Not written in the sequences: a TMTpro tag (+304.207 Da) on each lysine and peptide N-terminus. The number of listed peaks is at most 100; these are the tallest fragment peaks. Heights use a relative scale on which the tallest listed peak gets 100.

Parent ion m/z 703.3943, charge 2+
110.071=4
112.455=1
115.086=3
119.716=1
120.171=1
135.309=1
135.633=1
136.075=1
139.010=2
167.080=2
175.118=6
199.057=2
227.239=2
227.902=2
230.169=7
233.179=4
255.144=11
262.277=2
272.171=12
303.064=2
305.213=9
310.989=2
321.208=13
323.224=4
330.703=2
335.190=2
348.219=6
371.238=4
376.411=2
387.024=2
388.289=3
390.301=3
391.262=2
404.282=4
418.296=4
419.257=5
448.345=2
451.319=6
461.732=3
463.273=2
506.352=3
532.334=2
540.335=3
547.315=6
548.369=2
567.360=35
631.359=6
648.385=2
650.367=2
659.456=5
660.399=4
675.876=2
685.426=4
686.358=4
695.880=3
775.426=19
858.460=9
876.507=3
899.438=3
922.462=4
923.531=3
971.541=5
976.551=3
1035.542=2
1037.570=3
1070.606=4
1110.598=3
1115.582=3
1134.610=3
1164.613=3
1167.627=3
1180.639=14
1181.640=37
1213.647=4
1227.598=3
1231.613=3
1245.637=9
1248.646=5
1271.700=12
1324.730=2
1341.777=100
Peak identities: 175.118 y1, 255.144 y2-NH3, 272.171 y2, 305.213 cleaved tag, 371.238 y3, 391.262 a1, 419.257 b1, 547.315 b2, 567.360 y5-CH4SO, 631.359 y5, 660.399 b3, 775.426 b4, 858.460 b5-CH4SO, 922.462 b5, 923.531 y8-CH4SO, 971.541 b6-CH4SO, 1035.542 b6, 1134.610 b7, 1213.647 b8-H2O
Possible identities: {"NQIDM[Oxidation]LVPR": "secure, 99%"}
PTMs: oxidation on M5
Chemical formula: C54[13C]7H105N15[15N]2O18S
Calculated mass: 1404.7720 Da
Cleavages seen: 8 of 8
Precursor neutral mass: 1404.774 Da

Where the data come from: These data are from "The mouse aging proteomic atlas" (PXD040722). The sample derives from Mus musculus. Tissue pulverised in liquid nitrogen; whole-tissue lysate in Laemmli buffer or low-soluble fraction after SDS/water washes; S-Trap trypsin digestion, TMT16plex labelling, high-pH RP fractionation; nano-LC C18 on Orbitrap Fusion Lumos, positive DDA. Proteins were cut into peptides with trypsin. Source instrument: Orbitrap Fusion Lumos.